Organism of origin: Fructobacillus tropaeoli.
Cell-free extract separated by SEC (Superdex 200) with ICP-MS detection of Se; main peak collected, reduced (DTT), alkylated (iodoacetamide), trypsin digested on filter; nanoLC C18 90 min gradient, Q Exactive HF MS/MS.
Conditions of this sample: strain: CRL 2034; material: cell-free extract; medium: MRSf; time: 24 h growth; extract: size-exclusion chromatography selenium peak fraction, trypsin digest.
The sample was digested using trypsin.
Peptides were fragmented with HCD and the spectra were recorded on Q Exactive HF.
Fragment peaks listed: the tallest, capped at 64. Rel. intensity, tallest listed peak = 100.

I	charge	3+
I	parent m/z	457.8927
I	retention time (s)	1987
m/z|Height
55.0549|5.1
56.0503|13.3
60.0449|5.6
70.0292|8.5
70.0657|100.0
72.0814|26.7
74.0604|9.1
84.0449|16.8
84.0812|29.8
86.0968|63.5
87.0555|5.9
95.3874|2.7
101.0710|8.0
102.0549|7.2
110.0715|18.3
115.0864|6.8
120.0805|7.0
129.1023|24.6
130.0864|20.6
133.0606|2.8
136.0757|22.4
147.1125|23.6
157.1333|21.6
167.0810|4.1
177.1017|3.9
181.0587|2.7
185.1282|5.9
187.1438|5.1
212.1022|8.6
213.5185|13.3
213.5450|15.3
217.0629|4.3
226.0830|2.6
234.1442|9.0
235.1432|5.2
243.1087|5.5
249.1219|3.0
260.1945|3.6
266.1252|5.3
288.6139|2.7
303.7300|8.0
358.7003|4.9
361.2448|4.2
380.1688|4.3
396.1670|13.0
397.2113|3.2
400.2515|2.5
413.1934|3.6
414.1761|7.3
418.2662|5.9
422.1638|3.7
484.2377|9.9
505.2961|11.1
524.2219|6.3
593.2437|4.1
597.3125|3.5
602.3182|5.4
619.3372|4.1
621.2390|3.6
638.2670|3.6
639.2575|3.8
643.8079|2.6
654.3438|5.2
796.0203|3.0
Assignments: 147.11 is y1 +K, 74.06 is y1^2+, 260.19 is y2 +L, 361.24 is y3 +T, 418.27 is y4 +G, 505.30 is y5 +S, 619.34 is y6 +N, 358.70 is y7^2+ +P, 414.18 is b3 +EFH, 129.10 is y1-H2O, 130.09 is y1-NH3, 400.25 is y4-H2O, 602.32 is y6-NH3, 396.17 is b3-H2O, 524.22 is b4-H2O, 638.27 is b5-H2O, 639.26 is b5-NH3, 102.05 is a1, 249.12 is a2, 212.10 is int NP, 243.11 is int QN, 266.13 is int HQ, 380.17 is int HQN, 413.19 is int FHQ, 60.04 is immonium S, 70.07 is immonium P, 84.04 is immonium E-H2O, 84.08 is immonium K-NH3, 86.10 is immonium L/I, 87.06 is immonium N, 101.07 is immonium Q, 110.07 is immonium H, 120.08 is immonium F
Candidates:
* EFHQNPNSGTLK | secure
Modifications: none
Monoisotopic mass: 1370.6579 Da
Precursor error: -1.2 ppm
Explained intensity: 66%
Cleavages seen: 8 of 11
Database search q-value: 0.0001
Measured neutral mass: 1370.656 Da
Order not fixed by the main ion series: E1-H3, Q4-N5